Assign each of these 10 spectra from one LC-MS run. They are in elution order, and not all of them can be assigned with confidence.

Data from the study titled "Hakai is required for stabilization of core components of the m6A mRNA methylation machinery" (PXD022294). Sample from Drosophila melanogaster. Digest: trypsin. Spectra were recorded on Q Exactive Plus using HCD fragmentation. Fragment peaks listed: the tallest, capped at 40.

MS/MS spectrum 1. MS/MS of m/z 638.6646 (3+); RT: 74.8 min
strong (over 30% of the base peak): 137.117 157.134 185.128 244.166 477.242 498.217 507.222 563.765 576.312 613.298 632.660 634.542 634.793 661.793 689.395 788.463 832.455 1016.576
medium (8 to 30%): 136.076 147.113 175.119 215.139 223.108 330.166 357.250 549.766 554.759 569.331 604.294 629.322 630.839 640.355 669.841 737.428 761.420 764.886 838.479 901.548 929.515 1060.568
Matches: {"(ac)-M(ox)DKSQIHDIVLVGGSTR": "30%", "none of these": "70%"}
Fragment matches: 477.242 -> y5; 689.395 -> y7; 576.312 -> y6; 788.463 -> y8; 507.222 -> b8^2; 632.660 -> parent-18^3; 498.217 -> b8-18^2; 563.765 -> b9^2; 613.298 -> b10^2; 1016.576 -> y10; 554.759 -> b9-18^2; 604.294 -> b10-18^2; 901.548 -> y9; 669.841 -> b11^2; 175.119 -> y1

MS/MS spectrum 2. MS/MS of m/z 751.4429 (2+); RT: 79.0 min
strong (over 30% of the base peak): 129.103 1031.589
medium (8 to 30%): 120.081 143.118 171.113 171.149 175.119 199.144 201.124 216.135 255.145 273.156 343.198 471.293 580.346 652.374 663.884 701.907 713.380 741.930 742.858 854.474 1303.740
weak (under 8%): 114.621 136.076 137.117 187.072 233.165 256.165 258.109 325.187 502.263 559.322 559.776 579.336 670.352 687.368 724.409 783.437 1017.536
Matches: {"VVGSKPLYVALAQ(deam)R": "95%"}
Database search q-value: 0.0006 | Order taken from the database: P6-V9, A10-Q13
Fragment matches: 1031.589 -> y9; 171.149 -> a2; 652.374 -> y12^2; 273.156 -> int GSK; 343.198 -> b4; 216.135 -> int SK; 199.144 -> b2; 255.145 -> int GSK-18; 143.118 -> int VA-28; 471.293 -> b5; 1303.740 -> y12; 175.119 -> y1; 580.346 -> y10^2; 701.907 -> y13^2; 171.113 -> int VA; 136.076 -> imm Y; 559.322 -> y5; 325.187 -> b4-18; 256.165 -> b3

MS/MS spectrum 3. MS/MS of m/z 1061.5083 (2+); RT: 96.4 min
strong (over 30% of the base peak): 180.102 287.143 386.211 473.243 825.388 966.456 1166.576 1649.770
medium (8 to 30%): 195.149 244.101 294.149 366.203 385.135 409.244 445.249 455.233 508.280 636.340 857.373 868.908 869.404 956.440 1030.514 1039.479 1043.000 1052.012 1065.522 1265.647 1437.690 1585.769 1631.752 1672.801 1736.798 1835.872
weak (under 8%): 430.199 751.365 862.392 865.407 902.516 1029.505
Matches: {"(ac)-IMVSPDGDVTVTNDGATIM(ox)K": "85%", "none of these": "15%"}
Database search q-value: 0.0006 | Order taken from the database: I1-M2, P5-D6, G7-D8, G15-A16, T17-I18, M19-K20
Fragment matches: 287.143 -> b2; 473.243 -> b4; 1649.770 -> y16; 386.211 -> b3; 966.456 -> y9; 1166.576 -> y11; 825.388 -> y16^2; 1736.798 -> y17; 1585.769 -> y16-64; 1065.522 -> y10; 1437.690 -> y14; 636.340 -> y6; 1835.872 -> y18; 956.440 -> b9; 294.149 -> y2; 445.249 -> a4; 455.233 -> b4-18; 857.373 -> b8; 869.404 -> y17^2 13C; 1039.479 -> b10-18; 1265.647 -> y12; 868.908 -> y17^2; 508.280 -> y4; 1672.801 -> y17-64; 1631.752 -> y16-18; 385.135 -> int PDGD; 1029.505 -> parent-64^2; 865.407 -> y8; 751.365 -> y7

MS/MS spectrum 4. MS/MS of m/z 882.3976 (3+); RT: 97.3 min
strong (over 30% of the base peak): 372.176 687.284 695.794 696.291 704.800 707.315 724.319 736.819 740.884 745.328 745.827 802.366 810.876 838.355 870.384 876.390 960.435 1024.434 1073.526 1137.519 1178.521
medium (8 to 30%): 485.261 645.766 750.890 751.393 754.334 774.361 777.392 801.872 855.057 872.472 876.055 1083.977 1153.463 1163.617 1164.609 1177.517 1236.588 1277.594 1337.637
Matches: {"QSYVNHDYYHTVLWMNEAM(ox)AR selected as M+1": "90%"}
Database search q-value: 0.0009 | Order taken from the database: Q1-V4, N5-H10, N16-R21
Fragment matches: 1024.434 -> y8; 876.390 -> parent-17^3; 1137.519 -> y9; 838.355 -> y7; 696.291 -> b11-17^2; 960.435 -> b15-18^2; 745.827 -> b12-17^2; 802.366 -> b13-17^2; 707.315 -> y6; 810.876 -> b13^2; 704.800 -> b11^2; 745.328 -> b12-18^2; 695.794 -> b11-18^2; 1073.526 -> y9-64; 1236.588 -> y10; 754.334 -> b12^2; 876.055 -> parent-18^3; 645.766 -> b10-17^2; 1337.637 -> y11; 774.361 -> y7-64; 801.872 -> b13-18^2; 1153.463 -> b9-17; 1083.977 -> y17^2

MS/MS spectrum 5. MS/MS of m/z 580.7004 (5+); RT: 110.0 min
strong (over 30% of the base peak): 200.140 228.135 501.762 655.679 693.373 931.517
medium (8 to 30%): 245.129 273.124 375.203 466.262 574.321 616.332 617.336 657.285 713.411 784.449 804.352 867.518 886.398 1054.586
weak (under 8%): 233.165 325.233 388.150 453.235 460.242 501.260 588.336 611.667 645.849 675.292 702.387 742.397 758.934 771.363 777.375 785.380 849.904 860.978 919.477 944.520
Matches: {"SGGTLGDSFLDEGFLLDKKPGVHQPQ(deam)R": "45%", "SGGTLGDSFLDEGFLLDKKPGVHQ(deam)PQR": "35%", "none of these": "20%"}
Fragment matches (top candidate): 655.679 -> y17^3; 693.373 -> y18^3; 617.336 -> y16^3; 574.321 -> y15^3; 657.285 -> b8-18; 804.352 -> b9-18; 919.477 -> y8; 702.387 -> y12^2; 758.934 -> y13^2; 742.397 -> y19^3; 860.978 -> y15^2; 460.242 -> y8^2; 588.336 -> y10^2; 675.292 -> b8; 645.849 -> y11^2

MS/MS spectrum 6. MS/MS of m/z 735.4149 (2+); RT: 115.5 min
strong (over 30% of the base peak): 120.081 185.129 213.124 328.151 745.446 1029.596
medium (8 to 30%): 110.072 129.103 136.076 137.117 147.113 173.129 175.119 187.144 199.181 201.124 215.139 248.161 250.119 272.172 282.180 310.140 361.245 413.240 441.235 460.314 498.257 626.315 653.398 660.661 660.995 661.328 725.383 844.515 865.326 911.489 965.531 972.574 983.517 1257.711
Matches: {"(+26)-VSDLGQVGEVVITK": "85%", "none of these": "15%"}
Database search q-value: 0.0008 | Order taken from the database: V1-S2, G8-V10
Fragment matches: 328.151 -> b3; 1029.596 -> y10; 745.446 -> y7; 185.129 -> a2; 213.124 -> b2; 844.515 -> y8; 129.103 -> y1-18; 441.235 -> b4; 626.315 -> b6; 413.240 -> a4; 498.257 -> b5; 248.161 -> y2; 361.245 -> y3; 310.140 -> b3-18; 1257.711 -> y12; 147.113 -> y1; 725.383 -> b7; 187.144 -> int IT-28; 972.574 -> y9; 460.314 -> y4; 215.139 -> int IT

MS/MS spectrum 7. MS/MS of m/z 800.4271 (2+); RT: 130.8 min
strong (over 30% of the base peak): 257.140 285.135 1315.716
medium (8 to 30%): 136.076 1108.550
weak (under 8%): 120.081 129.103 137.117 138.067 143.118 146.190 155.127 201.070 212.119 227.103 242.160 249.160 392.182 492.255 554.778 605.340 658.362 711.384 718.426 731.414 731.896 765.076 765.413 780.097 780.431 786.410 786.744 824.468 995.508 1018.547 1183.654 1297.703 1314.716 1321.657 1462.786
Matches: {"HFPSINWLISYSK(+8)": "99%"}
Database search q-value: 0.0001 | Order taken from the database: P3-I5, N6-W7, S10-Y11
Fragment matches: 285.135 -> b2; 1315.716 -> y11; 257.140 -> a2; 136.076 -> imm Y; 492.255 -> y4; 120.081 -> imm F; 731.896 -> y12^2; 658.362 -> y11^2; 242.160 -> y2; 1462.786 -> y12; 605.340 -> y5; 137.117 -> y1-18; 1018.547 -> y8; 711.384 -> int PSINWL; 1297.703 -> y11-18; 155.127 -> y1; 995.508 -> b8; 718.426 -> y6

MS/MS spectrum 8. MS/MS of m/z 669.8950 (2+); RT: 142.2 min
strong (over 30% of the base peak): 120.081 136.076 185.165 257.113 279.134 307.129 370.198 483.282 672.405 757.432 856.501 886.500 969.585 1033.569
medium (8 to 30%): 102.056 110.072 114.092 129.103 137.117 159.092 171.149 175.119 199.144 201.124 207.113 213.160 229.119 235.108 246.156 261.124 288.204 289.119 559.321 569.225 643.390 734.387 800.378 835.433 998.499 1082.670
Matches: {"(ac)-VDILVNNAGILR": "85%", "none of these": "15%"}
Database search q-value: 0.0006 | Order taken from the database: V1-D2, N7-I10
Fragment matches: 370.198 -> b3; 257.113 -> b2; 856.501 -> y8; 757.432 -> y7; 969.585 -> y9; 1033.569 -> b10-18; 185.165 -> int LV-28; 483.282 -> b4; 175.119 -> y1; 213.160 -> int LV; 288.204 -> y2; 114.092 -> a1; 643.390 -> y6; 229.119 -> a2; 1082.670 -> y10

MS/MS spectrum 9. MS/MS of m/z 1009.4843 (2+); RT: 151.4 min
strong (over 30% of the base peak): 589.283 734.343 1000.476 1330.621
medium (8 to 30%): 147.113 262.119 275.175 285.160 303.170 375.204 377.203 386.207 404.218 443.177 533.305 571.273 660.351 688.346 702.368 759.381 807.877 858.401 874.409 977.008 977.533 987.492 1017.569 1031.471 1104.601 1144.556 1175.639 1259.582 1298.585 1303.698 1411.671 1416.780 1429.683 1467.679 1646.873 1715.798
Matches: {"(ac)-LFTFHADIC(nem)TLPDTEK": "70%", "none of these": "30%"}
Fragment matches: 589.283 -> y5; 1000.476 -> parent-18^2; 1330.621 -> y11; 734.343 -> y12^2; 1259.582 -> y10; 377.203 -> y3; 688.346 -> b5; 1467.679 -> y12; 386.207 -> b3-18; 1031.471 -> y8; 1411.671 -> b11-18; 987.492 -> b8; 404.218 -> b3; 759.381 -> b6; 1429.683 -> b11; 874.409 -> b7; 858.401 -> y14^2; 303.170 -> b2; 807.877 -> y13^2; 285.160 -> b2-18; 147.113 -> y1; 275.175 -> a2; 1144.556 -> y9; 1715.798 -> y14; 660.351 -> a5; 1298.585 -> b10-18; 571.273 -> y5-18; 702.368 -> y6; 443.177 -> int PDTE

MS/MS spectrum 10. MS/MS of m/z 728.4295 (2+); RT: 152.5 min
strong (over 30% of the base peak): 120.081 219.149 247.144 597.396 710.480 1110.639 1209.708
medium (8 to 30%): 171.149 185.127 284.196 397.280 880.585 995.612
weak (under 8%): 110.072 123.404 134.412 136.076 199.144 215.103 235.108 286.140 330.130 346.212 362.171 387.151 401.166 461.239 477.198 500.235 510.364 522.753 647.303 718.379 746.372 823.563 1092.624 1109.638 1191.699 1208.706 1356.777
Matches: {"VFVDDGLISLIVR(+10)": "99%"}
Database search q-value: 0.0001 | Order taken from the database: none
Fragment matches: 247.144 -> b2; 219.149 -> a2; 1110.639 -> y10; 1209.708 -> y11; 120.081 -> imm F; 710.480 -> y6; 597.396 -> y5; 880.585 -> y8; 995.612 -> y9; 185.127 -> y1; 284.196 -> y2; 397.280 -> y3; 823.563 -> y7; 346.212 -> b3; 510.364 -> y4; 362.171 -> int FVD; 330.130 -> int VDD; 401.166 -> int DDGL; 215.103 -> int VD; 461.239 -> b4; 477.198 -> int FVDD; 286.140 -> int DGL; 1092.624 -> y10-18; 1356.777 -> y12; 746.372 -> b7; 718.379 -> a7; 1191.699 -> y11-18; 387.151 -> int VDDG